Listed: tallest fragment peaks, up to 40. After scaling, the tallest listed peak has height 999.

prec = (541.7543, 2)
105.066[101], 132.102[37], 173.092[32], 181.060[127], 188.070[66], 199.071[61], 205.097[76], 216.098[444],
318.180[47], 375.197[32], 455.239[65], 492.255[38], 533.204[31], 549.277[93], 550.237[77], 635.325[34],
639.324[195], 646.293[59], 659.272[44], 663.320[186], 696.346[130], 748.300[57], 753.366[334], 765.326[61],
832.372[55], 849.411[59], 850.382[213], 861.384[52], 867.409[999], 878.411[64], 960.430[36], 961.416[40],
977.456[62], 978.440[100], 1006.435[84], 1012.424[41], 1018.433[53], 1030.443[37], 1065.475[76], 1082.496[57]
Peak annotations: 205.097 (y1 +W), 318.180 (y2 +L), 455.239 (y3 +H), 639.324 (y5 +PS), 696.346 (y6 +G), 753.366 (y7 +G), 867.409 (y8 +N), 216.098 (b2 +SQ), 765.326 (b8), 878.411 (b9 +L), 850.382 (y8-17), 977.456 (y9-18), 978.440 (y9-17), 199.071 (b2-17), 748.300 (b8-17), 861.384 (b9-17), 1082.496 (prec)
Best match: SQNGGPSHLW
Match confidence: very high
PTMs: none | Elemental formula: C47H67N15O15 | Monoisotopic mass: 1081.4941 Da | Share of listed intensity explained: 68% | Cleavages seen: 7 of 9 | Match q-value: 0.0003 | From protein: Methylcytosine dioxygenase TET3 (TET3, O43151) | Location: 1426-1435 | Species: Homo sapiens | Order taken from the database: S1-Q2, P6-S7

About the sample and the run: The material is from Homo sapiens. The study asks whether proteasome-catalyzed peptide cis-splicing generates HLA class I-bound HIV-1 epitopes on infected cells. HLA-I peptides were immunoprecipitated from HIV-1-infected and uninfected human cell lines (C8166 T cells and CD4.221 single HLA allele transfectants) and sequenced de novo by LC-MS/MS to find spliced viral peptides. Cells lysed, HLA-I complexes immunoprecipitated with W6/32, peptides acid-eluted, RP-HPLC fractionated (odd/even pools without beta2-microglobulin), label-free LC-MS/MS on Orbitrap Fusion Lumos with de novo sequencing. Conditions of this sample: strain: C8166; material: T cell line cells; treatment: HIV-1 IIIB infection; extract: HLA class I-bound peptides (W6/32 immunoprecipitation). The peptides were analyzed without enzymatic digestion. Instrument | Orbitrap Fusion Lumos.